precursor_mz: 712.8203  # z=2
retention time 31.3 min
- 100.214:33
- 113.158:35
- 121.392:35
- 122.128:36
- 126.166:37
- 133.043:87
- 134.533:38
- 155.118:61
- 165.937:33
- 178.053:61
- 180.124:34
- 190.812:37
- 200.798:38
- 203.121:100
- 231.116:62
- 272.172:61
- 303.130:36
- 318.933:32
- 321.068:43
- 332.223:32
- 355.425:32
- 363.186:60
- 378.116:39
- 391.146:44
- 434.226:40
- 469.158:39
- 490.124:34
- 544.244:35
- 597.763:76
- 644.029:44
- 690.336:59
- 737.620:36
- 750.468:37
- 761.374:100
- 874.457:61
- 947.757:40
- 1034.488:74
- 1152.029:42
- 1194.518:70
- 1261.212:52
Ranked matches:
* VMC[+57.0215]C[+57.0215]LAQQASEK [very high]
Chemical formula: C56H97N17O20S3
Calculated monoisotopic mass: 1423.6258 Da
Precursor mass error: +0.2 ppm
Backbone bonds with an ion: 7 of 11
Neutral mass: 1423.626 Da
Peak identities: y7 at 761.374, a2 at 203.121, imm(C(cam)) at 133.043, y10^2 at 597.763, y9 at 1034.488, y10 at 1194.518, b2 at 231.116, y8 at 874.457, y3 at 363.186, y6 at 690.336, b3 at 391.146, y4 at 434.226

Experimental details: The origin of the sample is Sus scrofa domesticus. The sample: material: cerebellar synaptosome AMPA receptor complexes; treatment: GluA4 nanobody (Nb74) pull-down. The sample was digested using trypsin. The peptide ions were fragmented by HCD; the mass spectrometer was Q Exactive Plus.